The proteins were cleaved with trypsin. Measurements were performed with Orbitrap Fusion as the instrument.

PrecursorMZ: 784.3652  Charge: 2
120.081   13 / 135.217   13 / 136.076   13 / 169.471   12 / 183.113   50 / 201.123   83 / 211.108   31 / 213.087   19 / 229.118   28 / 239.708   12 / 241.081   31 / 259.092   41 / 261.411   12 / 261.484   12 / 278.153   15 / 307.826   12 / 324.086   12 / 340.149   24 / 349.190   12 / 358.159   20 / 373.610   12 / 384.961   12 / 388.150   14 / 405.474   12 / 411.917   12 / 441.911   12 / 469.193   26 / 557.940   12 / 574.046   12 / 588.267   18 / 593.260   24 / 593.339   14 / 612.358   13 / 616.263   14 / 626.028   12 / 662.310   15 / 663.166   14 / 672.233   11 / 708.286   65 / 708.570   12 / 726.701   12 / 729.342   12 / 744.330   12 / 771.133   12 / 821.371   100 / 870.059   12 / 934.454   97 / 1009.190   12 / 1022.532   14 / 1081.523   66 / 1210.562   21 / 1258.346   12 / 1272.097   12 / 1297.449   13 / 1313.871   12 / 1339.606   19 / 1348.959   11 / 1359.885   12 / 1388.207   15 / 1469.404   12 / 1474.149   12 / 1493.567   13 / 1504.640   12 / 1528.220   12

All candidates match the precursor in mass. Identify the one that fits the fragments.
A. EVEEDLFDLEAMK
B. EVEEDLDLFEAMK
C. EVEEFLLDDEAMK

C, sequence EVEEFLLDDEAMK. Matched b and y ions stand at 7 for A, 7 for B and 11 for C.

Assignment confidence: 99%
What each peak is: y7 at 821.371; y8 at 934.454; a2 at 201.123; y9 at 1081.523; y6 at 708.286; int(EE) at 259.092; b2-H2O at 211.108; int(EE-H2O) at 241.081; b2 at 229.118; b4-H2O at 469.193; y5 at 593.260; b3-H2O at 340.149; y10 at 1210.562; b3 at 358.159; y11 at 1339.606; y2 at 278.153; b5-H2O at 616.263; immonium F at 120.081; b6-H2O at 729.342; y3 at 349.190